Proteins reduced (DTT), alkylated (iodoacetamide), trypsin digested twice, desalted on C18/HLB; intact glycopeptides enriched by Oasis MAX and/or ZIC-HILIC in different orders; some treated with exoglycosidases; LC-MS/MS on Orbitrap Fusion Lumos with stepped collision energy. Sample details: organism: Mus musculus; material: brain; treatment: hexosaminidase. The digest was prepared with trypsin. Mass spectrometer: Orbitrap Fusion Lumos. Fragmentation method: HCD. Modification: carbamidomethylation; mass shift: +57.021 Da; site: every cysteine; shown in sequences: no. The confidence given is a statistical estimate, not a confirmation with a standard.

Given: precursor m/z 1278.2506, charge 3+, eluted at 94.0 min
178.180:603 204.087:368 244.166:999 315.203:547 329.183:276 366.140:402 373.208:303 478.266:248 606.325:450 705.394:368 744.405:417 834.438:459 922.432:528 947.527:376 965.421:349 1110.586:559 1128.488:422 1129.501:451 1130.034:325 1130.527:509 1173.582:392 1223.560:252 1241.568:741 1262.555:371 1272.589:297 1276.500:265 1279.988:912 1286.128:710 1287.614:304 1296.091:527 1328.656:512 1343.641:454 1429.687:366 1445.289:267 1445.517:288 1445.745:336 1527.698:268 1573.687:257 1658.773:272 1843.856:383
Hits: {"SIQYTDAGEYICTASNTIGQDSQSMYLEVQYAPK picked at isotope +1": "uncertain, 55%", "SIQYTDAGEYICTASN(+0.98)TIGQDSQSMYLEVQYAPK": "outside chance, 35%", "anything else": "outside chance, 10%"}
Precursor neutral mass: 3831.730 Da (M+1 peak)
Annotation under the best match:
178.180 603 unassigned
204.087 368 unassigned
244.166 999 y2
315.203 547 y3
329.183 276 b3
366.140 402 unassigned
373.208 303 unassigned
478.266 248 y4
606.325 450 y5
705.394 368 y6
744.405 417 unassigned
834.438 459 y7
922.432 528 y16++
947.527 376 y8
965.421 349 b9
1110.586 559 y9
1128.488 422 b10
1129.501 451 b10 iso1
1130.034 325 y20++
1130.527 509 y20++ iso1
1173.582 392 unassigned
1223.560 252 b11-H2O
1241.568 741 b11
1262.555 371 unassigned
1272.589 297 unassigned
1276.500 265 unassigned
1279.988 912 unassigned
1286.128 710 unassigned
1287.614 304 unassigned
1296.091 527 y23++
1328.656 512 y11
1343.641 454 y24-H2O++
1429.687 366 unassigned
1445.289 267 unassigned
1445.517 288 unassigned
1445.745 336 unassigned
1527.698 268 unassigned
1573.687 257 b14
1658.773 272 y14
1843.856 383 y16